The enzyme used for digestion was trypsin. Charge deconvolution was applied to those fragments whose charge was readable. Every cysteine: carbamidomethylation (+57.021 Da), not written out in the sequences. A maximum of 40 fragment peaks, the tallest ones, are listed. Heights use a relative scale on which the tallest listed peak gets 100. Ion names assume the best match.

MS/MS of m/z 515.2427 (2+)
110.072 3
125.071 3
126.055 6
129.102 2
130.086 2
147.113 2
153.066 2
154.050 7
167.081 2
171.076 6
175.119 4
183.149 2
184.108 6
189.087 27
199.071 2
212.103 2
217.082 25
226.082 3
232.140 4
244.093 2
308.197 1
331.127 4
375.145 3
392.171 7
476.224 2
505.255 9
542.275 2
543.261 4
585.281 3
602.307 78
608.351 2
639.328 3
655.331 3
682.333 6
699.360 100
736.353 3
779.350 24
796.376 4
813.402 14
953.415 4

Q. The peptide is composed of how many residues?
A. 9 residues in total.

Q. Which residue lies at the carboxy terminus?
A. R, arginine.

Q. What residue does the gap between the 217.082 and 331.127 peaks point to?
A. For a gap of 114.045, the match is asparagine (N), with residue mass 114.043.

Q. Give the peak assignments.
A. y1 +R (175.119); y2 +G (232.140); y3 +C (392.171); y4 +L (505.255); y5 +P (602.307); y6 +P (699.360); y7 +N (813.402); b2 +SE (217.082); b3 +N (331.127); y3-17 (375.145); y5-17 (585.281); y6-17 (682.333); y7-17 (796.376); b2-18 (199.071); a2 (189.087); int(NP-28) (184.108); int(NP) (212.103); int(EN-18) (226.082); int(EN) (244.093); int(PPL) (308.197)

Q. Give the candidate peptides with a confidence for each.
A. {"SENPPLCGR": 0.99}